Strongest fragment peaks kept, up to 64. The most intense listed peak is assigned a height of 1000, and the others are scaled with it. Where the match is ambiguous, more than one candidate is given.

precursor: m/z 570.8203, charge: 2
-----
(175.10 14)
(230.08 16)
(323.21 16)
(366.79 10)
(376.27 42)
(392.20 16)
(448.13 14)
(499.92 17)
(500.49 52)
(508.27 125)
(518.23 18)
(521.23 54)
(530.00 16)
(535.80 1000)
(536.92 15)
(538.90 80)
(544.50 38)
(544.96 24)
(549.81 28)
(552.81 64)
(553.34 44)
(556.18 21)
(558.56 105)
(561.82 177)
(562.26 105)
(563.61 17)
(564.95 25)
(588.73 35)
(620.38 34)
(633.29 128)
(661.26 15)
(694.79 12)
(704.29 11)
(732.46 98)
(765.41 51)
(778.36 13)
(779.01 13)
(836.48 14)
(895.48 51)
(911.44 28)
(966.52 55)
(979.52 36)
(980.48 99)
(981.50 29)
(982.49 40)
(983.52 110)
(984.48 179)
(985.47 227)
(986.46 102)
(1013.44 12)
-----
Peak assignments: y1 at 175.10; y4 at 508.27; y7 at 765.41; b1 at 376.27; b4 at 633.29; b5 at 732.46; b6 at 895.48; b7 at 966.52; y5-NH3 at 620.38; p-H2O^2 at 561.82
Candidates, best first:
#1 [TMTpro]-AGAEVYAR, probability 0.98
Mods: a TMTpro tag on the N-terminus | Bond coverage: 5 of 7 | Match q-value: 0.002 | Residues the ladder does not order: G2-E4

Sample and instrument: The origin of the sample is Streptomyces formicae. Digestion enzyme: trypsin. For these measurements the instrument was Orbitrap Eclipse and fragmentation was done by CID. Expect fragment mass errors of up to 0.5 m/z.